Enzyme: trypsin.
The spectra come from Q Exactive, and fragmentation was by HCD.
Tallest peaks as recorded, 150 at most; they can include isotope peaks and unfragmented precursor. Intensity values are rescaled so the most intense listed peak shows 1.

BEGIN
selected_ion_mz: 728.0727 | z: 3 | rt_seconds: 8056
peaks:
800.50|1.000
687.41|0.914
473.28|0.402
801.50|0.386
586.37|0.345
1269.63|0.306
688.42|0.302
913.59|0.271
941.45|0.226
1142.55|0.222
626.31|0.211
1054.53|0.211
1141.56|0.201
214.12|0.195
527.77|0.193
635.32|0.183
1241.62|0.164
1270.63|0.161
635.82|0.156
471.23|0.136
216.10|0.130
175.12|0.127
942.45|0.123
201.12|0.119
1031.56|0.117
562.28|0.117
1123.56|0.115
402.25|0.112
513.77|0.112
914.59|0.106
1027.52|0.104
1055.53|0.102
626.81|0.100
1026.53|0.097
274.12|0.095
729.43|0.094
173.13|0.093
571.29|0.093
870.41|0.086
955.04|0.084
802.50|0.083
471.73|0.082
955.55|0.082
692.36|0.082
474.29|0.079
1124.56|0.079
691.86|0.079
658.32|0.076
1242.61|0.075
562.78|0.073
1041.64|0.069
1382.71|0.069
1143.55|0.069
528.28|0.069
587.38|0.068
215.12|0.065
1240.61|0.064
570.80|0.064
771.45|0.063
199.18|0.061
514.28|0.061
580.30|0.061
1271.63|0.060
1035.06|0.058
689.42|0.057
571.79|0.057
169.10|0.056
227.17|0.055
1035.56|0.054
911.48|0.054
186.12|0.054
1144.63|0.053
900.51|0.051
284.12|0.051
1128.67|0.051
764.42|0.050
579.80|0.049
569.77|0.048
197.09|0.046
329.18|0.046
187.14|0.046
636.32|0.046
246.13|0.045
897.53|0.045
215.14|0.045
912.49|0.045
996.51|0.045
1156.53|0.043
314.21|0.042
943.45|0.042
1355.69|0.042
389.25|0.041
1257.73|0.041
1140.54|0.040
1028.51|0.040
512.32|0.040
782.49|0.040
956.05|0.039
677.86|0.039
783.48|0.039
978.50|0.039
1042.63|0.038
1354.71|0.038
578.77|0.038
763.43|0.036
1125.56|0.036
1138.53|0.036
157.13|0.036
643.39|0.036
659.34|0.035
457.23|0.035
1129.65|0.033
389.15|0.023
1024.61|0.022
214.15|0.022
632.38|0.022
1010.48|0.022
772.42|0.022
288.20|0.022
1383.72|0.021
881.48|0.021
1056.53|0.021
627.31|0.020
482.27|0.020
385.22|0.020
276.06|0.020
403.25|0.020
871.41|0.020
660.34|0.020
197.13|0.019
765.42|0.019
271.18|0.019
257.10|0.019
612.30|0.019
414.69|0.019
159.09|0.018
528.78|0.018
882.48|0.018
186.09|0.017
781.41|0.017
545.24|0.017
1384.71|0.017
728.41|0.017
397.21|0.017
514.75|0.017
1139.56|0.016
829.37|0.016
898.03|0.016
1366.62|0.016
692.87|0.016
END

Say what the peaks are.
173.13: int. LS-CO
175.12: y1
186.09: int. AN
187.14: int. LT-CO
197.13: int. LT-H2O
199.18: int. IL-CO
201.12: int. LS
215.14: int. LT
216.10: int. SQ
227.17: int. IL
246.13: a2
271.18: y2-NH3
274.12: b2
276.06: int. C(cam)D
284.12: int. PDA
288.20: y2
329.18: int. LSQ
385.22: y3-NH3
389.15: b3
397.21: int. PDAL
402.25: y3
403.25: y3 iso1
471.23: b8++
471.73: b8++ iso1
473.28: y4
474.29: y4 iso1
482.27: int. DLRP
512.32: y9-H2O++
527.77: b9++
528.28: b9++ iso1
528.78: b9++ iso2
562.28: b10-H2O++
562.78: b10-H2O++ iso1
571.29: b10++
571.79: b10++ iso1
586.37: y5
587.38: y5 iso1
612.30: int. PDALSQ
626.31: b11-H2O++
626.81: b11-H2O++ iso1
627.31: b11-H2O++ iso2
635.32: b11++
635.82: b11++ iso1
636.32: b11++ iso2
687.41: y6
688.42: y6 iso1
689.42: y6 iso2
691.86: b12++
692.36: b12++ iso1
782.49: y7-H2O
783.48: y7-H2O iso1
800.50: y7
801.50: y7 iso1
802.50: y7 iso2
870.41: b7
871.41: b7 iso1
897.53: y16++
898.03: y16++ iso1
913.59: y8
914.59: y8 iso1
941.45: b8
942.45: b8 iso1
943.45: b8 iso2
955.04: y17++
955.55: y17++ iso1
956.05: y17++ iso2
1024.61: y9-NH3
1026.53: a9
1035.06: y18++
1035.56: y18++ iso1
1041.64: y9
1054.53: b9
1055.53: b9 iso1
1056.53: b9 iso2
1123.56: b10-H2O
1124.56: b10-H2O iso1
1125.56: b10-H2O iso2
1128.67: y10
1141.56: b10
1142.55: b10 iso1
1143.55: b10 iso2
1269.63: b11
1270.63: b11 iso1
1271.63: b11 iso2
1354.71: a12
1382.71: b12
1383.72: b12 iso1
1384.71: b12 iso2

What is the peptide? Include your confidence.
* IC(cam)DLRPDALSQILTLANIR	secure

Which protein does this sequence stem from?
tRNA (adenine(58)-N(1))-methyltransferase non-catalytic subunit TRM6 (NEMVEDRAFT_v1g119805, A7SIP3), residues 167 to 185.